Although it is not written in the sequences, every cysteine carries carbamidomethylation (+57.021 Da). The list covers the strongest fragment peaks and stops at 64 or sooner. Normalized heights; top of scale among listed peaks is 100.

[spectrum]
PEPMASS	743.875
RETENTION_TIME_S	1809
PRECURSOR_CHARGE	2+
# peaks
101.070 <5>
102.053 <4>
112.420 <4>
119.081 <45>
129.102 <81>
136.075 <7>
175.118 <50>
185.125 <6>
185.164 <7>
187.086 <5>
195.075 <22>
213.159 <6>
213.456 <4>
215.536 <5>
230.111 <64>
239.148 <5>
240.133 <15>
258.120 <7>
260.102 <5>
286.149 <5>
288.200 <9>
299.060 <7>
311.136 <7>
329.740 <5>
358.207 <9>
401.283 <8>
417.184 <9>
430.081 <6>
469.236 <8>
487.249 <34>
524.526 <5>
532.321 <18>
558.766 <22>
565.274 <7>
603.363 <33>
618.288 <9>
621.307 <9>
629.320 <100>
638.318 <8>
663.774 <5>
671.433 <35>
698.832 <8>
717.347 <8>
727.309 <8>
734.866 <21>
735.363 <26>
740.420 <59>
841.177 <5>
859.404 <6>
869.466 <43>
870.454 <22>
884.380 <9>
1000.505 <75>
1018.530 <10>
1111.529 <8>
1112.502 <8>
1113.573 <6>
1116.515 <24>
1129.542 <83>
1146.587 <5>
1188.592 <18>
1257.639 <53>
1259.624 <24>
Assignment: TQKEMEHAMLIR
Match confidence: secure
Other contenders: none
Formula: C62H107N19O19S2
Intensity explained: 60%
From protein: Serine/threonine-protein kinase TAO3 (TAOK3, Q9H2K8)
Location: 640-651
Residues whose order the peaks leave open: T1-Q2
Labelled peaks:
imm(Q): 101.070
imm(E): 102.053
y1: 175.118
b2: 230.111
y2: 288.200
b3: 358.207
y3: 401.283
b4-H2O: 469.236
b4: 487.249
y4: 532.321
y9++: 565.274
y5: 603.363
b5: 618.288
y10++: 629.320
precursor-H2O++: 734.866
precursor-NH3++: 735.363
y6: 740.420
y7: 869.466
b7: 884.380
y8: 1000.505
y9-H2O: 1111.529
y9-NH3: 1112.502
y9: 1129.542
y10: 1257.639

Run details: Origin (species): Homo sapiens. Conditions of this sample: extract: whole proteome; method: triplex SILAC (light/medium/heavy), basic reversed-phase fractionation, Q Exactive; silac mix: light lenalidomide 1 uM, medium lenalidomide 10 uM, heavy DMSO; fraction: 23. The protease used was trypsin. The data were collected using HCD fragmentation.